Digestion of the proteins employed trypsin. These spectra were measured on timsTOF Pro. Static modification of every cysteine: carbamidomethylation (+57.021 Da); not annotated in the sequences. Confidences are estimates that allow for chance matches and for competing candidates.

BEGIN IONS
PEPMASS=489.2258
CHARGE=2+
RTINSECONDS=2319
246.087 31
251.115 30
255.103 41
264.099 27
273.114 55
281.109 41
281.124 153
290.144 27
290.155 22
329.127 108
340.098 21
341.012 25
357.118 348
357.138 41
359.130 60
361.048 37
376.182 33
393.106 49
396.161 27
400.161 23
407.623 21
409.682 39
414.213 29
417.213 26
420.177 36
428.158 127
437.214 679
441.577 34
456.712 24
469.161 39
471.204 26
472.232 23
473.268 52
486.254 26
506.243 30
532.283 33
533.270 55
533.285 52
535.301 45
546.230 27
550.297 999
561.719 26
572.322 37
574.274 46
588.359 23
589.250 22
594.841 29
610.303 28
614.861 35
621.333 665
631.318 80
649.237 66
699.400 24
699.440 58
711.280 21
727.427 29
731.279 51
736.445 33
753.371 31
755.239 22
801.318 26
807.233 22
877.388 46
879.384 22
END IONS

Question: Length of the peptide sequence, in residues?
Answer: The peptide has 8 residues.

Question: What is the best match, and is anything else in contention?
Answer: [Gln->pyro-Glu]-QNMALFDR
Conf.: 99%

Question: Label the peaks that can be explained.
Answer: 246.087 is internal NM | 290.144 is y2 | 329.127 is a3 | 340.098 is b3-NH3 | 357.118 is b3 | 400.161 is a4 | 428.158 is b4 | 437.214 is y3 | 532.283 is y4-H2O | 533.270 is y4-NH3 | 550.297 is y4 | 621.333 is y5